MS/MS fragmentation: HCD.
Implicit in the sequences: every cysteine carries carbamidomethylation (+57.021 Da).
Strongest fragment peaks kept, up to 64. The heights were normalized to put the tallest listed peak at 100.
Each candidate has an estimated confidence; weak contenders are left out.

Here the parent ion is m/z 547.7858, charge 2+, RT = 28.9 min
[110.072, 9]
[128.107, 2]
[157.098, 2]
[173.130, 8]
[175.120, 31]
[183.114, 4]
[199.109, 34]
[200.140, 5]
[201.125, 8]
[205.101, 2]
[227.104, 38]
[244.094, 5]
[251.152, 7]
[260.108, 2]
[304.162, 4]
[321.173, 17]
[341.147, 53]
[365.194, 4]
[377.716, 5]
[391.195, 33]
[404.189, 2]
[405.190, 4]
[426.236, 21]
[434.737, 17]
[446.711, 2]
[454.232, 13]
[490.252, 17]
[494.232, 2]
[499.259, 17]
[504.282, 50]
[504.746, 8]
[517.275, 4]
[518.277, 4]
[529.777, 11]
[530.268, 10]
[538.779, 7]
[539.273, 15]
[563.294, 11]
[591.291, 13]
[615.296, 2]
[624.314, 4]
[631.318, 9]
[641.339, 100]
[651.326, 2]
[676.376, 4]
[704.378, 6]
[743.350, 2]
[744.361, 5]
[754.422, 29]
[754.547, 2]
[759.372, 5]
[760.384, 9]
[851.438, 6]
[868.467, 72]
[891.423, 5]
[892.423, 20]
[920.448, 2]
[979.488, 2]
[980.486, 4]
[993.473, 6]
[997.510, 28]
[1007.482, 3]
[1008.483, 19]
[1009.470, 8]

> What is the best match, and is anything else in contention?
PENLHLSER (99%)

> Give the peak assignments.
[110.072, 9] [Imm-H]
[128.107, 2] [n/a]
[157.098, 2] [n/a]
[173.130, 8] [internal-LS-CO]
[175.120, 31] [y1]
[183.114, 4] [internal-LS-H2O]
[199.109, 34] [a2]
[200.140, 5] [n/a]
[201.125, 8] [internal-LS]
[205.101, 2] [n/a]
[227.104, 38] [b2]
[244.094, 5] [internal-EN]
[251.152, 7] [internal-LH]
[260.108, 2] [n/a]
[304.162, 4] [y2]
[321.173, 17] [y5(2+)]
[341.147, 53] [b3]
[365.194, 4] [internal-NLH]
[377.716, 5] [y6(2+)]
[391.195, 33] [y3]
[404.189, 2] [n/a]
[405.190, 4] [n/a]
[426.236, 21] [a4]
[434.737, 17] [y7(2+)]
[446.711, 2] [n/a]
[454.232, 13] [b4]
[490.252, 17] [y8-H2O(2+)]
[494.232, 2] [n/a]
[499.259, 17] [y8(2+)]
[504.282, 50] [y4]
[504.746, 8] [n/a]
[517.275, 4] [n/a]
[518.277, 4] [n/a]
[529.777, 11] [n/a]
[530.268, 10] [n/a]
[538.779, 7] [parent-H2O(2+)]
[539.273, 15] [parent-NH3(2+)]
[563.294, 11] [a5]
[591.291, 13] [b5]
[615.296, 2] [n/a]
[624.314, 4] [y5-NH3]
[631.318, 9] [n/a]
[641.339, 100] [y5]
[651.326, 2] [n/a]
[676.376, 4] [a6]
[704.378, 6] [b6]
[743.350, 2] [n/a]
[744.361, 5] [n/a]
[754.422, 29] [y6]
[754.547, 2] [n/a]
[759.372, 5] [n/a]
[760.384, 9] [n/a]
[851.438, 6] [y7-NH3]
[868.467, 72] [y7]
[891.423, 5] [n/a]
[892.423, 20] [n/a]
[920.448, 2] [b8]
[979.488, 2] [n/a]
[980.486, 4] [y8-NH3]
[993.473, 6] [n/a]
[997.510, 28] [y8]
[1007.482, 3] [n/a]
[1008.483, 19] [n/a]
[1009.470, 8] [n/a]